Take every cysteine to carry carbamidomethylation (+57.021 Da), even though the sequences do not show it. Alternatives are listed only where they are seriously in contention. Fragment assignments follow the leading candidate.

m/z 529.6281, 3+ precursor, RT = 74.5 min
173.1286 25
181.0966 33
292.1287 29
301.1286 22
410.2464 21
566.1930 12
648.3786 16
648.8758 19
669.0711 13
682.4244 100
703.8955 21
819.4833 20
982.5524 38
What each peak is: 682.4244 y6, 819.4833 y7 +H, 410.2464 y7++, 982.5524 y8 +Y, 648.3786 y11++ +SII, 292.1287 b2 +YQ, 703.8955 y12-NH3++, 301.1286 internal YH, 648.8758 y11++ isotope
ID: YQSIIYHPSLLPR
Est. probability: 90%
Modifications: none; Calculated mass: 1585.8617 Da; Precursor error: +0.5 ppm; Matched intensity: 77%; Bond coverage: 4 of 12; Neutral mass: 1585.862 Da

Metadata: The study's record names Ramazzottius varieornatus and Hypsibius exemplaris. Recorded for this sample: material: storage cells; treatment: starved 48 h. Digest: trypsin. Recorded with HCD fragmentation (instrument: Orbitrap Exploris 480).